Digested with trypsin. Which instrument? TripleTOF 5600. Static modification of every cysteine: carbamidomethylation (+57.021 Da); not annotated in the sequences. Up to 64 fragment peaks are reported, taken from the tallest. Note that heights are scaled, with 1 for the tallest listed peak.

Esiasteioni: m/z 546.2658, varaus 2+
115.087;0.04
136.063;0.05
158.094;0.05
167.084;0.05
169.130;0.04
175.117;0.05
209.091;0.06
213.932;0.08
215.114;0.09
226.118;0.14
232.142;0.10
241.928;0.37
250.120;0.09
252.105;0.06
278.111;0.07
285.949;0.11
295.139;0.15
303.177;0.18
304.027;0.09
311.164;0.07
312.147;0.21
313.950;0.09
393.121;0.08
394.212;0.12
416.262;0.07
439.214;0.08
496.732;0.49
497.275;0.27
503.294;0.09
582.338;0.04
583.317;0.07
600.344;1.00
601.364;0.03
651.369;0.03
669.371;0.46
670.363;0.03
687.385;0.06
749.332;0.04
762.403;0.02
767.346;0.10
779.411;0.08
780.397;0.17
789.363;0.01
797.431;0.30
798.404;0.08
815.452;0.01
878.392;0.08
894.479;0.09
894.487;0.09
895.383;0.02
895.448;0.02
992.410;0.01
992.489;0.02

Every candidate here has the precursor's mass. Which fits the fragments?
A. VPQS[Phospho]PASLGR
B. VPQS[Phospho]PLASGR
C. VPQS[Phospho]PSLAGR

Candidate C, VPQS[Phospho]PSLAGR.

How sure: confident, 99%
Peak assignments:
158.094	y1-NH3
169.130	a2
175.117	y1
215.114	y2-NH3
226.118	internal PQ
232.142	y2
303.177	y3
394.212	b4-H3PO4
416.262	y4
496.732	y9++
497.275	precursor-H3PO4++
503.294	y5
582.338	y6-H2O
583.317	y6-NH3
600.344	y6
669.371	y7-H3PO4
749.332	y7-H2O
762.403	b8-H3PO4
767.346	y7
789.363	b7
797.431	y8-H3PO4
878.392	y8-NH3
894.479	y9-H3PO4